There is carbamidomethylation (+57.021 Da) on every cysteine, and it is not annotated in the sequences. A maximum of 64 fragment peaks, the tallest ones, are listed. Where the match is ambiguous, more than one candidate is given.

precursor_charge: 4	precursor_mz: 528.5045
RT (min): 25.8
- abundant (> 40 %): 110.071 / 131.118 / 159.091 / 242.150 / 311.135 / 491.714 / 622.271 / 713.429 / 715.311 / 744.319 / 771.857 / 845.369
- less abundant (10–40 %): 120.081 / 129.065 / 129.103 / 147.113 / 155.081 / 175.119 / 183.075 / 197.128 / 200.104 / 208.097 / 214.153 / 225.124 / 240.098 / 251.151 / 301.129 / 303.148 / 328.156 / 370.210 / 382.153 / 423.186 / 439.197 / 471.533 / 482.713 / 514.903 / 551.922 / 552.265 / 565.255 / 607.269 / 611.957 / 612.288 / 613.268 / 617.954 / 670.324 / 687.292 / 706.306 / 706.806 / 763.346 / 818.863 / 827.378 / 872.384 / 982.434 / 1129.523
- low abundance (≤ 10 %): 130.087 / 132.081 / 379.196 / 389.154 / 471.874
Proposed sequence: LQQAQLWNFHTGSCQHR (very high, 99%)
Mods: only the fixed ones; Calculated monoisotopic mass: 2109.9915 Da; Explained intensity: 61%; Backbone bonds with an ion: 11 of 16; Organism: Homo sapiens; Residues the ladder does not order: L1-Q2, A4-Q5, S13-H16
What each peak is:
110.071	immonium H
120.081	immonium F
159.091	immonium W
175.119	y1
200.104	int(QA)
214.153	a2
225.124	b2-NH3
242.150	b2
301.129	int(WN)
370.210	b3
423.186	y7^2
482.713	y8-H2O^2
491.714	y8^2
514.903	y12^3
565.255	y9^2
613.268	y10-H2O^2
622.271	y10^2
687.292	y5
706.306	y11-H2O^2
706.806	y11-NH3^2
715.311	y11^2
744.319	y6
763.346	y12-NH3^2
771.857	y12^2
827.378	b14-H2O^2
845.369	y7
982.434	y8

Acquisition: The sample is from Homo sapiens. Sample details: material: cell lysate affinity pull-down. Protease: trypsin. The instrument in this experiment was Q Exactive Plus; ions were fragmented by HCD.